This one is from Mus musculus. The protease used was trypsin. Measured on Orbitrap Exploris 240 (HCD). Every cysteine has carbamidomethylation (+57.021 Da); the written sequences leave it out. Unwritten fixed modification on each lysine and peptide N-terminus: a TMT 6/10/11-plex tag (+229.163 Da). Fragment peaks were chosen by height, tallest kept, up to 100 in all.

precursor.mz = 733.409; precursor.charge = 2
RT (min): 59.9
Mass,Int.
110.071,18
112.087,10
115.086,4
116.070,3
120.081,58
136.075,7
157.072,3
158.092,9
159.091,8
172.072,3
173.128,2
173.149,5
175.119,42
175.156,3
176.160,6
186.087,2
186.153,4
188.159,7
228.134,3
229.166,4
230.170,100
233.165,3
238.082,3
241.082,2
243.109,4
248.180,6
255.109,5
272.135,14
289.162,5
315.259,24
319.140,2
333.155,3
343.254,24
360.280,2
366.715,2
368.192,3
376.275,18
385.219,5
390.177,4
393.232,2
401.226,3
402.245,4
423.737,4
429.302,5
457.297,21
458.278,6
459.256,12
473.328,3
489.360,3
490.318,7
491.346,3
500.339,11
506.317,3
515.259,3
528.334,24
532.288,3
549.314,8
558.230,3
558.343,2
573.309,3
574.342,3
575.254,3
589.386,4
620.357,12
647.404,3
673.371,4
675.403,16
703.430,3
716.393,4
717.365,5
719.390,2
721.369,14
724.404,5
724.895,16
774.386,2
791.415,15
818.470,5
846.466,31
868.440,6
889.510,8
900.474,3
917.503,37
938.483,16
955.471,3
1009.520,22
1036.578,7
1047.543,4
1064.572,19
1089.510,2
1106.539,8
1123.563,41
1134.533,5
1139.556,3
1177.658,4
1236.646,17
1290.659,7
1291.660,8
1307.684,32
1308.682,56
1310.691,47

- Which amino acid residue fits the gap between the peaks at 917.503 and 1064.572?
  The difference is 147.069, which corresponds to phenylalanine (F), residue mass 147.068.

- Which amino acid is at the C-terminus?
  It is arginine (R).

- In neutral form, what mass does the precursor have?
  (m/z − 1.00728) × 2 = 1464.803 Da.

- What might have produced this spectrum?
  {"LNAFGNAFLNR": 0.99}

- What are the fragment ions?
  112.09 -> immonium R-NH3, 120.08 -> immonium F, 158.09 -> y1-NH3, 172.07 -> int. GN, 175.12 -> y1, 186.09 -> int. NA, 228.13 -> int. LN, 230.17 -> intact tag, 243.11 -> int. GNA, 272.14 -> y2-NH3, 289.16 -> y2, 315.26 -> a1, 319.14 -> int. FGN, 333.16 -> int. NAF, 343.25 -> b1, 385.22 -> y3-NH3, 390.18 -> int. NAFG, 402.25 -> y3, 429.30 -> a2, 457.30 -> b2, 500.34 -> a3, 528.33 -> b3, 532.29 -> y4-NH3, 549.31 -> y4, 647.40 -> a4, 675.40 -> b4, 717.37 -> y6-NH3, 724.40 -> parent-H2O^2, 724.90 -> parent-NH3^2, 774.39 -> y7-NH3, 791.42 -> y7, 818.47 -> a6, 846.47 -> b6, 889.51 -> a7, 900.47 -> b7-NH3, 917.50 -> b7, 938.48 -> y8, 1009.52 -> y9, 1036.58 -> a8, 1047.54 -> b8-NH3, 1064.57 -> b8, 1106.54 -> y10-NH3, 1123.56 -> y10, 1177.66 -> b9

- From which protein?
  EH domain-containing protein 3 (Ehd3, Q9QXY6), residues 125 to 135 (other genes whose proteins hold it: 1).